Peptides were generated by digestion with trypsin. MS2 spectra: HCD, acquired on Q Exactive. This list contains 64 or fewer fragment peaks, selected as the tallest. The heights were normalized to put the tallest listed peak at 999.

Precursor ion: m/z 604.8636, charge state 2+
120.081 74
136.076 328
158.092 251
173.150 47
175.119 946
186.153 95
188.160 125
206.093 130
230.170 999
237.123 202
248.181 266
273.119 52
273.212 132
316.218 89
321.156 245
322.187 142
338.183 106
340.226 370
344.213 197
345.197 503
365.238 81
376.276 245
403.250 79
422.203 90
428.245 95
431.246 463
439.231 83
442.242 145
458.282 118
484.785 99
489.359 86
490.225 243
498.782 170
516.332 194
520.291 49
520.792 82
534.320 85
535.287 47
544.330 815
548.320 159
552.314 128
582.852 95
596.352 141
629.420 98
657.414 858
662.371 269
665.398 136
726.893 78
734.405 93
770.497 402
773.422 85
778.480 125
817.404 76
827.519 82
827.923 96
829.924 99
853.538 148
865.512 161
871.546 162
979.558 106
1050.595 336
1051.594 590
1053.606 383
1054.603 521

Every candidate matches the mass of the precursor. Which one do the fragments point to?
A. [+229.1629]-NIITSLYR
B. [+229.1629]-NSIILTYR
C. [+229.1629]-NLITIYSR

The answer is B. Matched b and y ions by option: 5 for A, 13 for B and 3 for C.

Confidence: 99%
Assignments: 136.076 immonium Y, 158.092 y1-NH3, 175.119 y1, 230.170 intact tag, 316.218 a1, 321.156 y2-NH3, 338.183 y2, 344.213 b1, 403.250 a2, 422.203 y3-NH3, 431.246 b2, 439.231 y3, 516.332 a3, 535.287 y4-NH3, 544.330 b3, 552.314 y4, 596.352 precursor-NH3²⁺, 629.420 a4, 657.414 b4, 665.398 y5, 770.497 b5, 778.480 y6, 853.538 b6-H2O, 865.512 y7, 871.546 b6